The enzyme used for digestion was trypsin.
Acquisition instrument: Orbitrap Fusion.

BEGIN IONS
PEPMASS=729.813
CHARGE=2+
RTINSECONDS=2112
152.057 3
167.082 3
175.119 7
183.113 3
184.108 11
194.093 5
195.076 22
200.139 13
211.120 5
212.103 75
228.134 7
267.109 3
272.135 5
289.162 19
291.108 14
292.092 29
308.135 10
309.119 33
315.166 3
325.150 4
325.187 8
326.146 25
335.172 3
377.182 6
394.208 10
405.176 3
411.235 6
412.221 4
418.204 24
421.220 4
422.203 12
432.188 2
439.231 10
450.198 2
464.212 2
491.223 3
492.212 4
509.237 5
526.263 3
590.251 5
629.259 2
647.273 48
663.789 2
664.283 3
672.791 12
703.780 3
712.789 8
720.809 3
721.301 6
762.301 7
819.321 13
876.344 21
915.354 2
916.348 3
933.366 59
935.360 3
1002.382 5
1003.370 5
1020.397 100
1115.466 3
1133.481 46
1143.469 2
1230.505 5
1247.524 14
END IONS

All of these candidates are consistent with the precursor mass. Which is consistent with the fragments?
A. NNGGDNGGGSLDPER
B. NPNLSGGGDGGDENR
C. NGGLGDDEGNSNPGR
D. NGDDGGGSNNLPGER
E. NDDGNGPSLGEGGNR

B, that is, NPNLSGGGDGGDENR.

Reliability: firm
Explained peaks:
175.119  y1
289.162  y2
418.204  y3
590.251  y5
647.273  y6
762.301  y7
819.321  y8
876.344  y9
933.366  y10
1020.397  y11
1133.481  y12
1247.524  y13
672.791  y14++
212.103  b2
326.146  b3
439.231  b4
526.263  b5
272.135  y2-NH3
629.259  y6-H2O
915.354  y10-H2O
1002.382  y11-H2O
1003.370  y11-NH3
1115.466  y12-H2O
1230.505  y13-NH3
663.789  y14-H2O++
664.283  y14-NH3++
194.093  b2-H2O
195.076  b2-NH3
308.135  b3-H2O
309.119  b3-NH3
421.220  b4-H2O
422.203  b4-NH3
509.237  b5-NH3
184.108  a2
411.235  a4
720.809  p-H2O++
721.301  p-NH3++
200.139  internal NL-CO
228.134  internal NL
315.166  internal NLS
325.187  internal PNL
412.221  internal PNLS